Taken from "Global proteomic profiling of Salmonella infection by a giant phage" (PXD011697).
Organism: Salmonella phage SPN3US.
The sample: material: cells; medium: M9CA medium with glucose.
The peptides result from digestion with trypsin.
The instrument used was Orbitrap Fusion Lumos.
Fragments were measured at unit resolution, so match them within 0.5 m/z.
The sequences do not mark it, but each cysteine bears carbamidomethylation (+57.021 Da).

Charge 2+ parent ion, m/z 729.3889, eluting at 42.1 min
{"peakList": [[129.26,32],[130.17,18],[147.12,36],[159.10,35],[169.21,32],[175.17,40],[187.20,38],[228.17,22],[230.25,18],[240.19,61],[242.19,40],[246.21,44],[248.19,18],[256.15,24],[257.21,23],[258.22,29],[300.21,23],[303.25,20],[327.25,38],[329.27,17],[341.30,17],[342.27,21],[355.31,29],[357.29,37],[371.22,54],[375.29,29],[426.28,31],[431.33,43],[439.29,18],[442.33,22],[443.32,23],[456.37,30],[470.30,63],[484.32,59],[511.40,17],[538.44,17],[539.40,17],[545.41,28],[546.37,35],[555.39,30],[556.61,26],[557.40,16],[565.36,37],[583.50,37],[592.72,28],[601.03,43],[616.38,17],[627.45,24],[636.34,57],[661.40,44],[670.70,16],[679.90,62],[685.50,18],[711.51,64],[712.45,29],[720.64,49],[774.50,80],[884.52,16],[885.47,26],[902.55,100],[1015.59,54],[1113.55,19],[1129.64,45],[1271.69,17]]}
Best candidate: VSAANLQLDDKQR (confidence 99%)
Mods: none | Elemental formula: C60H104N20O22 | Precursor error: -0.1 ppm | Explained intensity: 52% | Cleavages seen: 12 of 12 | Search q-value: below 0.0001 | Observed mass: 1456.763 Da | Stretches of unproven order: none
Peak assignments: 175.17 is y(1) +R | 303.25 is y(2) +Q | 431.33 is y(3) +K | 546.37 is y(4) +D | 661.40 is y(5) +D | 774.50 is y(6) +L | 902.55 is y(7) +Q | 1015.59 is y(8) +L | 1129.64 is y(9) +N | 565.36 is y(9)++ | 601.03 is y(10)++ +A | 1271.69 is y(11) +A | 636.34 is y(11)++ | 679.90 is y(12)++ +S | 187.20 is b(2) +VS | 258.22 is b(3) +A | 329.27 is b(4) +A | 443.32 is b(5) +N | 885.47 is y(7)-NH3 | 627.45 is y(11)-H2O++ | 169.21 is b(2)-H2O | 240.19 is b(3)-H2O | 426.28 is b(5)-NH3 | 538.44 is b(6)-H2O | 539.40 is b(6)-NH3 | 159.10 is a(2) | 230.25 is a(3) | 884.52 is y(7)-H2O or a(9) | 720.64 is p-H2O++